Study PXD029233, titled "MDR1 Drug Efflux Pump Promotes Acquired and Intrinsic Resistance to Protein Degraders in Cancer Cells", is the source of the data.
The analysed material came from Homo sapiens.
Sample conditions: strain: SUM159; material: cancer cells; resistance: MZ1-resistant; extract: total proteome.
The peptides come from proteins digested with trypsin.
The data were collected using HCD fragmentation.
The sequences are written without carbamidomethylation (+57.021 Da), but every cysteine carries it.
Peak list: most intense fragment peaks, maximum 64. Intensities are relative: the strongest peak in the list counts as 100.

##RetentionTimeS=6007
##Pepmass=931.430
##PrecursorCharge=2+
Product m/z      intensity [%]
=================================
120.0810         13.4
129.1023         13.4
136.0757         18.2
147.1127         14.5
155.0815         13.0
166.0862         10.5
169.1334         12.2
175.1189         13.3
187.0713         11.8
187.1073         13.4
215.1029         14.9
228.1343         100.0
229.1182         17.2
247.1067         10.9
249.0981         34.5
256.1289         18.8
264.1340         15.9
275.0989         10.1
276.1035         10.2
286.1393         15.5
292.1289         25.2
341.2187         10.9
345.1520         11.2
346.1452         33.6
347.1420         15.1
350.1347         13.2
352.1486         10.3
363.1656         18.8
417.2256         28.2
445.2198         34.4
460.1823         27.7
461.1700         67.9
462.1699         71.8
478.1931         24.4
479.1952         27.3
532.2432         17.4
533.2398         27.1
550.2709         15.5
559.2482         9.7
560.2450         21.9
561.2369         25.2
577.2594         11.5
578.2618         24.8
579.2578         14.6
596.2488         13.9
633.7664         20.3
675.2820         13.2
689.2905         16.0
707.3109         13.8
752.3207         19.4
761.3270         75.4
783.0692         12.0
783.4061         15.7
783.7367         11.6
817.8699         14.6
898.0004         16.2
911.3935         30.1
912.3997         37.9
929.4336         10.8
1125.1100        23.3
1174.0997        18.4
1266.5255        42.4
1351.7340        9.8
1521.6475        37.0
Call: INIPGTPETDIDSSCSR [probable]
PTMs: only the fixed ones; Elemental formula: C75H124N22O31S; Intensity explained: 27%; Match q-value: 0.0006; From protein: Adhesion G protein-coupled receptor F5 (ADGRF5, Q8IZF2); Position in protein: 410-426; Observed mass: 1860.845 Da; Order taken from the database: I1-N2, P4-T6, P7-D12, S13-S16
Fragment ions:
mz,ion
175.12,y1+
596.25,y5+
1266.53,y11+
633.77,y11++
1521.65,y14+
761.33,y14++
817.87,y15++
228.13,b2+
341.22,b3+
675.28,y12-H2O++
752.32,y14-H2O++
256.13,internal PGT